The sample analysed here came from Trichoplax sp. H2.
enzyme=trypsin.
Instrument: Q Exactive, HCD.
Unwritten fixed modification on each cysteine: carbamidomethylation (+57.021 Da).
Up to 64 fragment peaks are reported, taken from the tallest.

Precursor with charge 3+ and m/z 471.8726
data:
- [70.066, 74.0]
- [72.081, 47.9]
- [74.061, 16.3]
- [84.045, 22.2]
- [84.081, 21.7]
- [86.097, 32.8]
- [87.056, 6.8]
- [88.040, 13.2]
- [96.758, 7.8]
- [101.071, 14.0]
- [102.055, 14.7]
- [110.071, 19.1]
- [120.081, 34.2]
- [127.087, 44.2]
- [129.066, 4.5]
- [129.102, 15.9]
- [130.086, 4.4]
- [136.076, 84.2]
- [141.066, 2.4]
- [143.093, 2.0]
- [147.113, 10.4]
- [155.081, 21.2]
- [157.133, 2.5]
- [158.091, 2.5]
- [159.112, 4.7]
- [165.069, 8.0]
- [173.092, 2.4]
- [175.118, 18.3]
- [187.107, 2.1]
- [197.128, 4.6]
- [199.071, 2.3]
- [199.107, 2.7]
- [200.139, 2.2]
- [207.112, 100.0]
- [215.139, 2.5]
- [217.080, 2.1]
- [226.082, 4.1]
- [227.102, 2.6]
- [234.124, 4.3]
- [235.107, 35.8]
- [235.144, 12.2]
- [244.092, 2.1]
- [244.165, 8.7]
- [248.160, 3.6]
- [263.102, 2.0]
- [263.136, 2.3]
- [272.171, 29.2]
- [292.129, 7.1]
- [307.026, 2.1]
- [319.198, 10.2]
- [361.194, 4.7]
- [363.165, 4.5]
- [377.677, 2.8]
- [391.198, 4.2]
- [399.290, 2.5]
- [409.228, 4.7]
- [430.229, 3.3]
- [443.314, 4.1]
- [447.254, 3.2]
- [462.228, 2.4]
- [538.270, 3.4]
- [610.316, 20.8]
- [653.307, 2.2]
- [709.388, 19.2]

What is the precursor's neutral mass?
The value is 1412.596 Da, the product of (m/z − 1.00728) and 3.

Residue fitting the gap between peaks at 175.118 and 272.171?
That is a gap of 97.053, so it matches proline (P) (residue mass 97.053).

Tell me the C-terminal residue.
Arginine (R).

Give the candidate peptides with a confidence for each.
GPENFDTDEHPR
P(correct): 99%

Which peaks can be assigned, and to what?
immonium P (70.07); a2 (127.09); immonium F (120.08); y2 (272.17); immonium E-H2O (84.05); b2 (155.08); immonium H (110.07); y1 (175.12); immonium T (74.06); immonium E (102.06); immonium D (88.04); immonium N (87.06); y3 (409.23); y4 (538.27); y6++ (377.68); y1-NH3 (158.09)

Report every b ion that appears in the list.
b2.

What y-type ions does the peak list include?
y1, y2, y3, y4 and y6.